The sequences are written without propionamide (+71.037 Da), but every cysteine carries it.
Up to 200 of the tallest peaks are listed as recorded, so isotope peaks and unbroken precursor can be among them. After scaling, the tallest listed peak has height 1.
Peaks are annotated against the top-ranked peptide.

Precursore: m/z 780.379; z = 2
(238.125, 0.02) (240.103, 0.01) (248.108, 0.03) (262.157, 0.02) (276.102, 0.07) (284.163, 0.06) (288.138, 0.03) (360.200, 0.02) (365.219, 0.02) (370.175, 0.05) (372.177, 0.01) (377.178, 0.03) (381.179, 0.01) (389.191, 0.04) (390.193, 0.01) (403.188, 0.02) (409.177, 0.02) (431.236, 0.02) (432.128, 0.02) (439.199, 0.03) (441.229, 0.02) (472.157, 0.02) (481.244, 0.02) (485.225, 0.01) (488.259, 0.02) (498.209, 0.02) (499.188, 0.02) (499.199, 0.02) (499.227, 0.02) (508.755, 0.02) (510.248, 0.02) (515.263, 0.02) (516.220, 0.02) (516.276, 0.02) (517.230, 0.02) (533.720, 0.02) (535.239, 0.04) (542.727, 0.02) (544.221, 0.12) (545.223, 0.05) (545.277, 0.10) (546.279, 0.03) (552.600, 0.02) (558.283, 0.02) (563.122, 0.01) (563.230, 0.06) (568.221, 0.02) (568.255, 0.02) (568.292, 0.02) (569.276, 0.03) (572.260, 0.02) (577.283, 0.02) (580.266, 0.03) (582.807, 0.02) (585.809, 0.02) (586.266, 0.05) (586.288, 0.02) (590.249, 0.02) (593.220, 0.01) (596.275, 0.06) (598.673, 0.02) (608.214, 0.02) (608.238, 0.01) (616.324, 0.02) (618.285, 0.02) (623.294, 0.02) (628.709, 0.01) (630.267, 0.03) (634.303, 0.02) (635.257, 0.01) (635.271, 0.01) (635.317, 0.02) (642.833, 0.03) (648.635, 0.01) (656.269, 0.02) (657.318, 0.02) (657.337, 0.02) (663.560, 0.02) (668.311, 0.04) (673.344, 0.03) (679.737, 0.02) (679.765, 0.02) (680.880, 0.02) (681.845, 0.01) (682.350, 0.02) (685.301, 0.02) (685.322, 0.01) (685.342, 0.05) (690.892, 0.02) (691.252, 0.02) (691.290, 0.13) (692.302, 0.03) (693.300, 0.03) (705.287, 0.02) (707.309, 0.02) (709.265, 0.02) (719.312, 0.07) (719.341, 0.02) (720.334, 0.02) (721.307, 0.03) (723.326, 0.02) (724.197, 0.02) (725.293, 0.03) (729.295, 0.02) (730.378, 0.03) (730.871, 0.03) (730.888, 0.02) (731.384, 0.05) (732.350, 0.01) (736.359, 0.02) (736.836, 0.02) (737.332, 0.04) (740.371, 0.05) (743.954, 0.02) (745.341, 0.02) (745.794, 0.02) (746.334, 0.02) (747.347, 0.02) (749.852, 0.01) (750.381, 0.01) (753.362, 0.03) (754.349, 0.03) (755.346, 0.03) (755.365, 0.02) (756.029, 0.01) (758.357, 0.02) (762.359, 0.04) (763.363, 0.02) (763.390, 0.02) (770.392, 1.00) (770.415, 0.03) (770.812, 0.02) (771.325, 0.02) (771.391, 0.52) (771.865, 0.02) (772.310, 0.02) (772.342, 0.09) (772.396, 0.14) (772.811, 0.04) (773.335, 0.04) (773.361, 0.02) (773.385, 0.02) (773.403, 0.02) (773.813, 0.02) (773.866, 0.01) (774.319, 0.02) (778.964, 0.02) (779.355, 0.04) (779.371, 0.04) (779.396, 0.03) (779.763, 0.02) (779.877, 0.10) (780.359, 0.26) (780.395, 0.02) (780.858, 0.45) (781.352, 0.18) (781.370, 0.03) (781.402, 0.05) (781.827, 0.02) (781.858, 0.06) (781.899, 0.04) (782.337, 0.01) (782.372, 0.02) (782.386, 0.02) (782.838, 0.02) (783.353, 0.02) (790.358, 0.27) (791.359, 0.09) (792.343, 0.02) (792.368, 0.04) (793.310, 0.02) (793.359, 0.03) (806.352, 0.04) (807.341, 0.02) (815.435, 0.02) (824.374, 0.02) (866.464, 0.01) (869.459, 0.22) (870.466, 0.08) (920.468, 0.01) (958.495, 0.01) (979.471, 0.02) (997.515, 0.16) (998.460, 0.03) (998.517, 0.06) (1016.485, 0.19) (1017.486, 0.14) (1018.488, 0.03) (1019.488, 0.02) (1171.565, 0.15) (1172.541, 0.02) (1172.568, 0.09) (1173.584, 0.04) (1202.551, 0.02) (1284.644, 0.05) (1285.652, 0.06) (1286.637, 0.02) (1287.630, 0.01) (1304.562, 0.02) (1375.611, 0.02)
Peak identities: 360.200 y3, 431.236 y4, 545.277 y5, 673.344 y6, 770.392 y7, 869.459 y8, 997.515 y9, 1171.565 y10, 586.288 y10^2, 1284.644 y11, 642.833 y11^2, 276.102 b2, 389.191 b3, 563.230 b4, 691.290 b5, 790.358 b6, 753.362 y7-NH3, 377.178 y7-NH3^2, 634.303 y11-NH3^2, 772.342 b6-H2O, 773.335 b6-NH3, 998.460 b8-NH3, 248.108 a2, 535.239 a4, 762.359 a6, 771.865 parent-NH3^2, 288.138 internal-CL, 515.263 internal-LCQV, 596.275 internal-PQNAAN, 390.193 b3 M+1, 546.279 y5 M+1, 763.363 a6 M+1, 791.359 b6 M+1, 792.368 b6 M+2, 870.466 y8 M+1, 998.517 y9 M+1, 1172.568 y10 M+1, 1285.652 y11 M+1
Best candidate: TCLCQVPQNAANR
P(correct): 99%
PTMs: only the fixed ones | Chemical formula: C62H106N22O21S2 | Monoisotopic mass: 1558.7344 Da | Intensity explained: 38% | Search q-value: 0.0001 | From protein: Alanine--tRNA ligase, cytoplasmic (AARS1, P49588) | Protein's organism: Homo sapiens | Precursor neutral mass: 1558.743 Da | Specificity: one end was not made by the enzyme | Order not fixed by the main ion series: T1-C2, A11-R13

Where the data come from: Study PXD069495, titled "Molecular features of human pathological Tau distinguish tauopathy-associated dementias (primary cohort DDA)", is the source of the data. The biological material was derived from Homo sapiens. Experimental condition: material: cerebral cortex; clinical group: Alzheimer disease; extract: sarkosyl-insoluble fraction. Proteolysis was carried out with trypsin. MS/MS acquired on timsTOF Pro.